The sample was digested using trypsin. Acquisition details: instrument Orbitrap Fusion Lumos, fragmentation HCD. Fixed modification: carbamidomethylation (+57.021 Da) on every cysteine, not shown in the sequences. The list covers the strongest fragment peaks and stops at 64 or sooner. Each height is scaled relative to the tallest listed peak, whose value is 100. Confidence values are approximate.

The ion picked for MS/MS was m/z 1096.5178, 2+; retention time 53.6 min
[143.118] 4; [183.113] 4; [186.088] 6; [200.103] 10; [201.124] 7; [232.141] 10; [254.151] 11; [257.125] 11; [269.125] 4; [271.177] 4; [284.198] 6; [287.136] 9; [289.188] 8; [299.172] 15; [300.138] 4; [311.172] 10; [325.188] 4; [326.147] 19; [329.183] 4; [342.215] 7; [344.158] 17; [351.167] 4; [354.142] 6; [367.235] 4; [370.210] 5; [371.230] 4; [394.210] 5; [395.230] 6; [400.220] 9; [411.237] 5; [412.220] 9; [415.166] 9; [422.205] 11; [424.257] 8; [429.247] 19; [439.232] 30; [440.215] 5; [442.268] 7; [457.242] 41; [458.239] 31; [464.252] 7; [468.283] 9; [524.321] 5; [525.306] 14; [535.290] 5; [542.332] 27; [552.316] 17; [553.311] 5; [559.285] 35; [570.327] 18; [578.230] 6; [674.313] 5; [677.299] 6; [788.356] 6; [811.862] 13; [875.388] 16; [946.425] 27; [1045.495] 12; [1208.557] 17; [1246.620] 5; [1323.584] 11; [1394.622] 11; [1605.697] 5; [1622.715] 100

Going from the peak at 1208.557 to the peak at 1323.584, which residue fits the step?
Taking the difference yields 115.027, in agreement with aspartate (D), residue mass 115.027.

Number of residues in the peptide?
Its length is 21 residues.

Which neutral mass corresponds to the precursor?
2191.021 Da, which is the difference m/z − 1.00728 multiplied by 2.

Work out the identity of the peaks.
{"183.113": "b2-H2O", "186.088": "internal QG", "200.103": "internal AQ", "201.124": "b2", "232.141": "y2", "254.151": "b3-H2O", "257.125": "internal AQG", "269.125": "internal SAQ-H2O", "287.136": "internal SAQ", "299.172": "internal QGI", "300.138": "internal PMA", "344.158": "y3-NH3", "370.210": "internal AQGI", "400.220": "b4", "415.166": "internal PMAD", "429.247": "a5", "439.232": "b5-H2O", "440.215": "b5-NH3", "457.242": "b5", "458.239": "y4", "542.332": "a6", "552.316": "b6-H2O", "559.285": "y5", "570.327": "b6", "578.230": "internal PMADY", "674.313": "y6", "677.299": "internal PMADYV", "788.356": "y7", "811.862": "y15^2+", "875.388": "y8", "946.425": "y9", "1045.495": "y10", "1208.557": "y11", "1246.620": "b12", "1323.584": "y12", "1394.622": "y13", "1605.697": "y15-NH3", "1622.715": "y15"}

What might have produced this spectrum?
LSAQGIPMADYVASNDTPEGR
Confidence in the match: 99%
Lower-ranked matches: nothing close

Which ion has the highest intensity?
Assignment for m/z 1622.715: y15, i.e. the last 15 residues (PMADYVASNDTPEGR), charge 1+.